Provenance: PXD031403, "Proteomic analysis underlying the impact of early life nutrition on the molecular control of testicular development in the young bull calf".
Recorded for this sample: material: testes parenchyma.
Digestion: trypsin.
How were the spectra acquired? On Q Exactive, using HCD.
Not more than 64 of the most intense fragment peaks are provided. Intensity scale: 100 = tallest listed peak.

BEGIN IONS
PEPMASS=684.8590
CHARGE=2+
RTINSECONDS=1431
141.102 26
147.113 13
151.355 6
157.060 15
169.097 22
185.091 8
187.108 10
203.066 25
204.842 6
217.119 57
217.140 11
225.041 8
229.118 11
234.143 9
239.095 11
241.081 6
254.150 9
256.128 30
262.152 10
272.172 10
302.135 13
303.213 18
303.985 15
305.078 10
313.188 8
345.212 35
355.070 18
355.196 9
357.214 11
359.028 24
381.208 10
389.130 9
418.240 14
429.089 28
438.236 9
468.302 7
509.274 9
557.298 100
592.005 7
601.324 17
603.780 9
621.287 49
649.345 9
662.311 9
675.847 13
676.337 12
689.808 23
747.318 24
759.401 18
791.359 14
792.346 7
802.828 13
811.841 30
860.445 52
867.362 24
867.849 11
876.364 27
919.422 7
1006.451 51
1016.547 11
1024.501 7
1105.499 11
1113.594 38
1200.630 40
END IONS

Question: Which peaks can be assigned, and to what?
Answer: 147.113 -> y1+, 345.212 -> y3+, 601.324 -> y6+, 759.401 -> y8+, 860.445 -> y9+, 1016.547 -> y11+, 1113.594 -> y12+, 557.298 -> y12++, 1200.630 -> y13+, 649.345 -> y14++, 169.097 -> b2+, 256.128 -> b3+, 509.274 -> b6+, 1024.501 -> b12+, 141.102 -> a2+, 675.847 -> prec-H2O++, 676.337 -> prec-NH3++, 254.150 -> internal PGV, 355.196 -> internal PGVT, 438.236 -> internal PSPGV

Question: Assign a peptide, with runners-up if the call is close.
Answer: APSPGVTSAGAQPTK (prob. 99%)

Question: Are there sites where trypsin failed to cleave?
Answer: There are none.

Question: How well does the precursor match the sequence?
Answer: Error -0.8 ppm vs. calculated m/z 684.8595.